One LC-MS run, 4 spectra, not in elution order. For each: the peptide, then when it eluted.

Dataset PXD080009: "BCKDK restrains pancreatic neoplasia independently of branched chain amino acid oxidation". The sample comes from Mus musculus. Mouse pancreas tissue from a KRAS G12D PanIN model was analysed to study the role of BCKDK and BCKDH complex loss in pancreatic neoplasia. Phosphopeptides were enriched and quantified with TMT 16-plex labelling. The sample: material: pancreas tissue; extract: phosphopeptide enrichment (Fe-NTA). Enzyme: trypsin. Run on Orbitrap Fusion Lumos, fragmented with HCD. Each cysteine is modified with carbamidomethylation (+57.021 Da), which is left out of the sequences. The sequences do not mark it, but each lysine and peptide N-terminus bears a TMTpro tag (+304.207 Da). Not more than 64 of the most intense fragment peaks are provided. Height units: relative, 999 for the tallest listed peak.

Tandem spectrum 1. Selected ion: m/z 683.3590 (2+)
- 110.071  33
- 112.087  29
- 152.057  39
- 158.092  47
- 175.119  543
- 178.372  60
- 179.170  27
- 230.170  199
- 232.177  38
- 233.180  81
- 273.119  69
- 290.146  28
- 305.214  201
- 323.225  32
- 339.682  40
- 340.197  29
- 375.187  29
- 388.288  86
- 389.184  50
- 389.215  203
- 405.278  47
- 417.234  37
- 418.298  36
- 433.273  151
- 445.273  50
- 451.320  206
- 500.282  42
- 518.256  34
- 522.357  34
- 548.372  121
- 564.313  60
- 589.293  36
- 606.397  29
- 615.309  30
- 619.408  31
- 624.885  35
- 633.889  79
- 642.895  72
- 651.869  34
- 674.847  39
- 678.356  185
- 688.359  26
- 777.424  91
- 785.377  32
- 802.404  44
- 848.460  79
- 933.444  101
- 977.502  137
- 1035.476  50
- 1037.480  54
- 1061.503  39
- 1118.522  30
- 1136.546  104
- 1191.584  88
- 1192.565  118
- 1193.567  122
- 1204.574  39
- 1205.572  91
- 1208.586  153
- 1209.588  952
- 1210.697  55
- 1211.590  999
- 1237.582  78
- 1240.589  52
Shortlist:
1. QMNVAEVDR	99%
Fragment matches: 112.087 [imm. R-NH3] | 158.092 [y1-NH3] | 175.119 [y1] | 273.119 [y2-NH3] | 290.146 [y2] | 305.214 [intact tag] | 389.215 [y3] | 405.278 [a1] | 433.273 [b1] | 518.256 [y4] | 564.313 [b2] | 589.293 [y5] | 674.847 [p-NH3^2+] | 678.356 [b3] | 688.359 [y6] | 777.424 [b4] | 785.377 [y7-NH3] | 802.404 [y7] | 848.460 [b5] | 933.444 [y8] | 977.502 [b6]
tR = 60.0 min

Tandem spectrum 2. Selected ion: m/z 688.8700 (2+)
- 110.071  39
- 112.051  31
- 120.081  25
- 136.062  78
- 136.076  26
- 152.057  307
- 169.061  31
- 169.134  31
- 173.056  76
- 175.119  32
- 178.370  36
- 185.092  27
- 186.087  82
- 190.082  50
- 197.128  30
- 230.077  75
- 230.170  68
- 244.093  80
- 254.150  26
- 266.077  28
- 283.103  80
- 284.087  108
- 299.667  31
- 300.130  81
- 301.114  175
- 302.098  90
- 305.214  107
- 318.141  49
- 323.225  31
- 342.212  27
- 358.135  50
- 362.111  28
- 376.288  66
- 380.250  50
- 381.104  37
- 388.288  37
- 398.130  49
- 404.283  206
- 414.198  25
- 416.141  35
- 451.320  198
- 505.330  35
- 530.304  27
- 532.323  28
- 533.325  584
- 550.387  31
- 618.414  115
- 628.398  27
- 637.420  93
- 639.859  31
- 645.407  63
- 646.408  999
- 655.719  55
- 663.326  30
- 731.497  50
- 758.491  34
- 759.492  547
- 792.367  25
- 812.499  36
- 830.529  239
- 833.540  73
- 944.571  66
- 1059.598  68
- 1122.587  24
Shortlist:
1. VEIIANDQGN	99%
Fragment matches: 173.056 [y2-NH3] | 186.087 [internal AN] | 190.082 [y2] | 230.077 [internal ND] | 244.093 [internal DQ] | 300.130 [y3-H2O] | 301.114 [y3-NH3] | 305.214 [intact tag] | 318.141 [y3] | 358.135 [internal NDQ] | 376.288 [a1] | 404.283 [b1] | 414.198 [internal IAND] | 416.141 [y4-NH3] | 505.330 [a2] | 533.325 [b2] | 618.414 [a3] | 628.398 [b3-H2O] | 646.408 [b3] | 731.497 [a4] | 759.492 [b4] | 830.529 [b5] | 944.571 [b6] | 1059.598 [b7]
tR = 81.6 min

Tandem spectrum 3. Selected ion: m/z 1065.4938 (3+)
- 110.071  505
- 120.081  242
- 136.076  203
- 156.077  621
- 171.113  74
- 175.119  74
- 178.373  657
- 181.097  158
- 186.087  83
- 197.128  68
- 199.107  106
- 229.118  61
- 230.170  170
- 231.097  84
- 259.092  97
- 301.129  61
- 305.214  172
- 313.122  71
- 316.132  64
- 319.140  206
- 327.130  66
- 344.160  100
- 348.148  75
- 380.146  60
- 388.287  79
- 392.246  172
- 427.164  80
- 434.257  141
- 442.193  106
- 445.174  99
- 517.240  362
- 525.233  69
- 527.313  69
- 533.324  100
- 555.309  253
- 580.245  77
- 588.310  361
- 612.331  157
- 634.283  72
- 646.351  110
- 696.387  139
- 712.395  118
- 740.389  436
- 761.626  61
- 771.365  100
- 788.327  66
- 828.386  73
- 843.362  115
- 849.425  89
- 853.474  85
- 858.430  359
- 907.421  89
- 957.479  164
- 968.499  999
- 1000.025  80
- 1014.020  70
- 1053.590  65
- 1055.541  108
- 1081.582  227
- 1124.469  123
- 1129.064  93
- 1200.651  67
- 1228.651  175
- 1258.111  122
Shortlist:
1. SYGQLDIFPTQDTYHPMSEYPTYH	99%
Fragment matches: 110.071 [imm. H] | 120.081 [imm. F] | 136.076 [imm. Y] | 156.077 [y1] | 171.113 [internal PT-CO] | 181.097 [internal PT-H2O] | 186.087 [internal GQ] | 199.107 [internal PT] | 229.118 [internal LD] | 301.129 [y2-H2O] | 305.214 [intact tag] | 316.132 [internal PMS] | 319.140 [y2] | 380.146 [internal DTY] | 392.246 [b1] | 442.193 [internal PTQD] | 445.174 [internal PMSE] | 517.240 [y4] | 525.233 [internal YPTY] | 527.313 [a2] | 555.309 [b2] | 612.331 [b3] | 712.395 [a4] | 740.389 [b4] | 853.474 [b5] | 968.499 [b6] | 1053.590 [a7] | 1081.582 [b7] | 1124.469 [y9] | 1200.651 [a8] | 1228.651 [b8]
tR = 128.5 min

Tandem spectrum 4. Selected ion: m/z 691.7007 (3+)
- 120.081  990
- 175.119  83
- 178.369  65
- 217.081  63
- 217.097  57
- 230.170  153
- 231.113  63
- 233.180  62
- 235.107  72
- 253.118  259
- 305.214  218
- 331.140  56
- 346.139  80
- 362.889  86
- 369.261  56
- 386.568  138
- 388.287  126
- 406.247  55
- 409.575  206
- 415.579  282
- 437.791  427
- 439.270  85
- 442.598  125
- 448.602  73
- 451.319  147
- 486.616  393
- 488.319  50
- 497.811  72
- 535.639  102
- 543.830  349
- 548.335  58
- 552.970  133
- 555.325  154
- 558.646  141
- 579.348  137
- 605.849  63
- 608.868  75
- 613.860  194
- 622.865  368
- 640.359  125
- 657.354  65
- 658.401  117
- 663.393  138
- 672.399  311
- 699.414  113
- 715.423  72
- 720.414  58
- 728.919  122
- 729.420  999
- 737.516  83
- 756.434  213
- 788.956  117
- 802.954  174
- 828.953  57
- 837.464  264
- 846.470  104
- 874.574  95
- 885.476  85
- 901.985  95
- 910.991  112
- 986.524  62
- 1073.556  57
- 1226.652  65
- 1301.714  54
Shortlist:
1. KHPDASVNFSEFS	99%
Fragment matches: 120.081 [imm. F] | 217.081 [internal SE] | 235.107 [y2-H2O] | 253.118 [y2] | 305.214 [intact tag] | 369.261 [b1^2+] | 437.791 [b2^2+] | 543.830 [b4^2+] | 579.348 [b5^2+] | 613.860 [b6-H2O^2+] | 622.865 [b6^2+] | 663.393 [b7-H2O^2+] | 672.399 [b7^2+] | 720.414 [b8-H2O^2+] | 729.420 [b8^2+] | 737.516 [b1] | 802.954 [b9^2+] | 837.464 [b10-H2O^2+] | 846.470 [b10^2+] | 874.574 [b2] | 901.985 [b11-H2O^2+] | 910.991 [b11^2+]
tR = 89.8 min